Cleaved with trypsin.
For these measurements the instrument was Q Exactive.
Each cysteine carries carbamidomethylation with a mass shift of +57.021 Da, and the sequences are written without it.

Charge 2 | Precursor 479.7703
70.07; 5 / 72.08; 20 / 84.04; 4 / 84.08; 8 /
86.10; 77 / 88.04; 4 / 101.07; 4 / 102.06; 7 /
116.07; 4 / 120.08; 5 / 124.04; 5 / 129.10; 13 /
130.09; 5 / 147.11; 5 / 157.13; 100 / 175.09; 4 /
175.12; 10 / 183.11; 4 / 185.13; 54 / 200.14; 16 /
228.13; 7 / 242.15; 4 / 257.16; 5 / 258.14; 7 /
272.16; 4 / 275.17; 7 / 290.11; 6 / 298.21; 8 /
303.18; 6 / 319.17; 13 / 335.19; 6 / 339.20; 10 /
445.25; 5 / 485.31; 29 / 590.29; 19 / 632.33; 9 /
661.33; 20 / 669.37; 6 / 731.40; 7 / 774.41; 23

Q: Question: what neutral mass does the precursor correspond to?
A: 957.526 Da, obtained as 2 × (m/z − 1.00728).

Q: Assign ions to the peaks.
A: [(157.13, "a2+"), (86.10, "L/I immonium"), (185.13, "b2+"), (774.41, "y8+"), (661.33, "y7+"), (72.08, "V immonium"), (590.29, "y6+"), (319.17, "y3+"), (175.12, "y1+"), (298.21, "b3+"), (228.13, "int(AGV)"), (88.04, "D immonium"), (242.15, "int(LAG)")]

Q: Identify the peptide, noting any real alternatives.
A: AILAGVDGSR - 99%

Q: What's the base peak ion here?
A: m/z 157.13 represents a2+, namely the first 2 residues (AI), charge 1+, minus CO.

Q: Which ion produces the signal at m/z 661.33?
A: mz=661.33; ion=y7+; description=the last 7 residues (AGVDGSR), charge 1+